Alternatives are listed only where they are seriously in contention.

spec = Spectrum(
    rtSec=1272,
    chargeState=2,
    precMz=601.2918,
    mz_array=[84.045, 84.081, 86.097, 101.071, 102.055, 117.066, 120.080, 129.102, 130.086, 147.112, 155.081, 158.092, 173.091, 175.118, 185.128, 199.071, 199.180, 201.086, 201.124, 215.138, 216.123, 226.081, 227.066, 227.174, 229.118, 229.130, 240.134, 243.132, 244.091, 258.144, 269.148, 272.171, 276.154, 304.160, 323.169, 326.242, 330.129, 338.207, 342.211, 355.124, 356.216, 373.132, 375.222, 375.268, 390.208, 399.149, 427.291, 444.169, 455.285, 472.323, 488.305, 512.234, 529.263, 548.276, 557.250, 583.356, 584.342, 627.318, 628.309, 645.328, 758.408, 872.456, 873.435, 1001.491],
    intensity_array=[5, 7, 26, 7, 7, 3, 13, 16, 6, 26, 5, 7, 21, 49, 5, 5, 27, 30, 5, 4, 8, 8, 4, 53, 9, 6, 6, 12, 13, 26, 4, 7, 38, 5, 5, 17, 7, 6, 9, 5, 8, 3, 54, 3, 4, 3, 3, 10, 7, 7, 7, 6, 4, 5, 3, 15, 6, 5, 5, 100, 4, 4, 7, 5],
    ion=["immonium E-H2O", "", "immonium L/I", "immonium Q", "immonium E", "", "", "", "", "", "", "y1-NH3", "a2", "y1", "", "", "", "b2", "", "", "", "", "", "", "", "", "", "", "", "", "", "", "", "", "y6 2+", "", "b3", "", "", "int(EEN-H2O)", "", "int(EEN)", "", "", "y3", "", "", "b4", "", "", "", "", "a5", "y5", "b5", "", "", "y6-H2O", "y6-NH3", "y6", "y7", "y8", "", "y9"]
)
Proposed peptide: AEENIPSASQR [high]
Monoisotopic mass: 1200.5735 Da
Precursor error: -3.7 ppm
Intensity explained: 40%
Bonds covered: 7 of 10
From protein: RNA polymerase, sigma-54 (Sigma N) factor (rpoN, A0A0K2G9L8)
Protein positions: 488-498
Organism: Nitrospira moscoviensis
Observed mass: 1200.569 Da
Stretches of unproven order: A1-E2, S7-A8, S9-Q10

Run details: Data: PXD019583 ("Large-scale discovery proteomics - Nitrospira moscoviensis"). Origin (species): Nitrospira moscoviensis. The sample: run type: fraction series; strain: M-1; genome: NZ_CP011801.1; material: cells; medium: NOB mineral salts medium with nitrite; setting: membrane bioreactor, steady state; extract: soluble protein fraction, high pH reversed-phase fractionated; fraction: high pH fraction 1. Digestion was done with trypsin. Acquired on Q Exactive.